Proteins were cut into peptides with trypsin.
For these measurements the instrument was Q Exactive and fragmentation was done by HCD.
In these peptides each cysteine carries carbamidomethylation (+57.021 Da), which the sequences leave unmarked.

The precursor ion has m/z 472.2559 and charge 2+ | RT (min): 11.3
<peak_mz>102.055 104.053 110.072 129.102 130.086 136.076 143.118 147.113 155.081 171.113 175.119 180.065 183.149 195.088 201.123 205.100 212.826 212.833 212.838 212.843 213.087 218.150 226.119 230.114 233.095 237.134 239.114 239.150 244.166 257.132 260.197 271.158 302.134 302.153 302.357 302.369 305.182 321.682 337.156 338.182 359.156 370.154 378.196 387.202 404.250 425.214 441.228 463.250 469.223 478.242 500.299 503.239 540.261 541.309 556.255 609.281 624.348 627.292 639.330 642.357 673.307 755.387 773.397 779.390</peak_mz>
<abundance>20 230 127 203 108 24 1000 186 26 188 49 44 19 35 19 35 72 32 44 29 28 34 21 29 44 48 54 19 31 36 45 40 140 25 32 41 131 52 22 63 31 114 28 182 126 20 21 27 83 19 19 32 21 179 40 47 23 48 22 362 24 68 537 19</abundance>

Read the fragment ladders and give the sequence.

Precursor m/z 472.2559, charge 2+, neutral mass 942.497 Da.

y ions in order from the C-terminus, measured from water plus a proton (19.018):
y1 147.113: +128.095 = K
y2 218.150: +71.037 = A
y3 305.182: +87.032 = S
y4 404.250: +99.068 = V
y5 541.309: +137.059 = H
y6 642.357: +101.048 = T
y7 773.397: +131.040 = M
Subtract the last y ion from the whole peptide (MH+): 170.11 = a gap, perhaps A + V, or G + L/I

For the b series, read from the N-terminus and start from a proton (1.007):
b2 171.113: +170.106 = a gap, perhaps A + V, or G + L/I
b3 302.153: +131.040 = M
b5 540.261: +238.108 = a gap, perhaps H + T
b6 639.330: +99.069 = V
From the end of the b ladder to the whole peptide (MH+, less water): 286.16 = a gap of unknown composition

Together the steps give [gap 170.106]MTHVSAK, with each open stretch written as its mass.

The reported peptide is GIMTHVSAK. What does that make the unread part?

170.106: GI, 170.106 by calculation
Peptide mass: 942.496 Da (calculated).

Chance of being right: 0.99
Explained peaks: 104.053 imm. M; 110.072 imm. H; 129.102 y1-H2O; 130.086 y1-NH3; 143.118 a2; 147.113 y1; 171.113 b2; 201.123 y2-NH3; 205.100 internal MT-CO; 218.150 y2; 233.095 internal MT; 237.134 internal HV; 239.114 internal TH; 271.158 y5^2; 302.153 b3; 305.182 y3; 321.682 y6^2; 338.182 internal THV; 370.154 internal MTH; 378.196 y7-H2O^2; 387.202 y7^2; 404.250 y4; 425.214 internal THVS; 463.250 prec-H2O^2; 469.223 internal MTHV; 540.261 b5; 541.309 y5; 624.348 y6-H2O; 639.330 b6; 642.357 y6; 755.387 y7-H2O; 773.397 y7; 779.390 b8-H2O